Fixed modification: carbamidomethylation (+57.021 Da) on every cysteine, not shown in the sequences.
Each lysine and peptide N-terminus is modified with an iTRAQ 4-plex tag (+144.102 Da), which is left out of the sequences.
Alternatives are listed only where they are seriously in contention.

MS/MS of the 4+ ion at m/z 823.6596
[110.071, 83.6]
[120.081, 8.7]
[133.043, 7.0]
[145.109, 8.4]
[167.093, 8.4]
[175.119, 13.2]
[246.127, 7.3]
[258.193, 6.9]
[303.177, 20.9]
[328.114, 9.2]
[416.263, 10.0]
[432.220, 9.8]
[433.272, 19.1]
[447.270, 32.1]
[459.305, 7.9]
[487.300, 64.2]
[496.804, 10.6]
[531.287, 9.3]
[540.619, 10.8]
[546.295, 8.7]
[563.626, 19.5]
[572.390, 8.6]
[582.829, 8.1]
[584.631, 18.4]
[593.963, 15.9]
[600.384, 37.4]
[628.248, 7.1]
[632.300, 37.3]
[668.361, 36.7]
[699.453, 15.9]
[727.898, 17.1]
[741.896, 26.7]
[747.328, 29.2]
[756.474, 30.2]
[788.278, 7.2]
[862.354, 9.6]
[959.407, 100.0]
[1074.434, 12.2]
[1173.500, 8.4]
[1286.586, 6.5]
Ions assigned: 110.071 H immonium | 120.081 F immonium | 133.043 C(cam) immonium | 145.109 intact tag | 175.119 y1 | 258.193 b1 | 303.177 y2 | 328.114 int(DPD) | 416.263 b3 | 432.220 y3 | 447.270 b8²⁺ | 459.305 a4 | 487.300 b4 | 496.804 b9²⁺ | 540.619 b15³⁺ | 572.390 a5 | 582.829 b11²⁺ | 593.963 b16³⁺ | 600.384 b5 | 632.300 y5 | 668.361 b13²⁺ | 699.453 b6 | 741.896 b14²⁺ | 747.328 y6 | 756.474 b7 | 862.354 y7 | 959.407 y8 | 1074.434 y9 | 1173.500 y10 | 1286.586 y11
Sequence: LTGAIVGHVGDGNFHCILLVDPDDAEEQR, 0.99
Elemental formula: C139[13C]3H223N40[15N]O47S; Calculated mass: 3290.6112 Da; Explained intensity: 85%; Source protein: Probable D-lactate dehydrogenase, mitochondrial (Ldhd, Q7TNG8); Location: 391-419; Protein's organism: Mus musculus

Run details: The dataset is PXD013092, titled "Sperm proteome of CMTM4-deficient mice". The sample was obtained from Mus musculus. Recorded for this sample: material: sperm; itraq mix: Cmtm4 knockout and wild type. Digested with trypsin. Which instrument? Q Exactive.